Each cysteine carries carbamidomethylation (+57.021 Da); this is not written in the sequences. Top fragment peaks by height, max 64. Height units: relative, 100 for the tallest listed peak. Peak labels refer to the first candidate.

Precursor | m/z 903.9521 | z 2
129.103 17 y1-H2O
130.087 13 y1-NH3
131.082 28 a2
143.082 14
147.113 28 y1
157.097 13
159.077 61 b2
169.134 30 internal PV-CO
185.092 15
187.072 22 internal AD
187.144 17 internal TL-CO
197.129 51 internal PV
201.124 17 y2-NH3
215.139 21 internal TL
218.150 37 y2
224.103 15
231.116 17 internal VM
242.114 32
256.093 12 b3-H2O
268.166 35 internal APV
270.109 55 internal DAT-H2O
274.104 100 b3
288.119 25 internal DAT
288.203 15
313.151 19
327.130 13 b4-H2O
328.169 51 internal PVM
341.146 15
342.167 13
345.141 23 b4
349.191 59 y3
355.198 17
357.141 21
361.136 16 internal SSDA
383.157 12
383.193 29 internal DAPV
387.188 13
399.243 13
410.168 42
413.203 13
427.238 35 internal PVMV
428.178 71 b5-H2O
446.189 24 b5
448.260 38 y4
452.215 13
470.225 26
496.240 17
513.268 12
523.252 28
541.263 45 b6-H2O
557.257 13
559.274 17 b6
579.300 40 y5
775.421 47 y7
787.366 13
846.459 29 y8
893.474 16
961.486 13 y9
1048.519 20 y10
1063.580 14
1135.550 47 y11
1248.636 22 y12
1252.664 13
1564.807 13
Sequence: SADATLLSSDAPVMVMAK
Estimated probability: 99%
Modifications: none; Formula: C76H131N19O27S2; Monoisotopic mass: 1805.8903 Da; Backbone bonds with an ion: 15 of 17; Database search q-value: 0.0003; Measured neutral mass: 1805.890 Da

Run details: Digestion of the proteins employed trypsin. Source instrument: Q Exactive.